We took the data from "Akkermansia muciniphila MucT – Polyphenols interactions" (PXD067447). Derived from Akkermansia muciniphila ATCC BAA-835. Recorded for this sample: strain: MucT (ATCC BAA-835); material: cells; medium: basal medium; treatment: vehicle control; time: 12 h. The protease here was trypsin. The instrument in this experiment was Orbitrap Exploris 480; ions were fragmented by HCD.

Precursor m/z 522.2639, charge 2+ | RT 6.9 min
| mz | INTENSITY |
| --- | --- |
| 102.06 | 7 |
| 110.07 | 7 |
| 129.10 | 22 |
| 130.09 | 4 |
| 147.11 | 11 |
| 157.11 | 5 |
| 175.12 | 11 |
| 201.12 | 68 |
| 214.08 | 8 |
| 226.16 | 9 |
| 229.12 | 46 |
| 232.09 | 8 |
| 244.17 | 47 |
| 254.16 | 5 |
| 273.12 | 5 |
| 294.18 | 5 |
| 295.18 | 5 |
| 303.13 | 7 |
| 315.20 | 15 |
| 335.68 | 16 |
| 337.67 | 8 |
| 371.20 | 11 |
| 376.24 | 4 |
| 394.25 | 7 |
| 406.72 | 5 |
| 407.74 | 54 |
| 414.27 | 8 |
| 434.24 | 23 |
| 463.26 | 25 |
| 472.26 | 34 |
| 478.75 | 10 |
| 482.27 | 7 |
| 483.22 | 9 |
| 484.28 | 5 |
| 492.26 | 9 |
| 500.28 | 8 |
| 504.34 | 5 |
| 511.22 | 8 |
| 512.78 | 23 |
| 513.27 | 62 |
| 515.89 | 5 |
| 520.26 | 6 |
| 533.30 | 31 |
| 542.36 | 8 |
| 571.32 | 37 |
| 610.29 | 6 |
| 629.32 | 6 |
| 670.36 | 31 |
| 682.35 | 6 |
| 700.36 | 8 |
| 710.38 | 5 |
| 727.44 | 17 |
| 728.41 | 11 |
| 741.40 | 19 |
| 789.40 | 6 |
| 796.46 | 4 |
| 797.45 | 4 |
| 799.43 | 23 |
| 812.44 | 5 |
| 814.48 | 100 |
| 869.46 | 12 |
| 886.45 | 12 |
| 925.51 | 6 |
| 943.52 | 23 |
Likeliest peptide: SSGAAHVASTR
ID confidence: 99%
Other possibilities: n/a
Monoisotopic mass: 1042.5156 Da
Error: -2.2 ppm
Matched intensity: 22%
Protein's organism: Akkermansia muciniphila
What each peak is:
* 533.30 = y5
* 670.36 = y6
* 434.24 = y4
* 741.40 = y7
* 335.68 = y6 2+
* 869.46 = y9
* 371.20 = y7 2+
* 175.12 = y1
* 478.75 = y10 2+
* 511.22 = b6
* 232.09 = b3
* 214.08 = b3-H2O
* 110.07 = imm. H
* 303.13 = b4
* 610.29 = b7
* 157.11 = y1-H2O
* 812.44 = y8
* 406.72 = y8 2+
Looks chimeric with: VESGQKVAPK/2 at m/z 521.80, with y1 147.11, b2 229.12, y2 244.17, y3 315.20, y4 414.27, y5 542.36, b6 629.32, y7 727.44, b8 799.43, y8 814.48, y9 943.52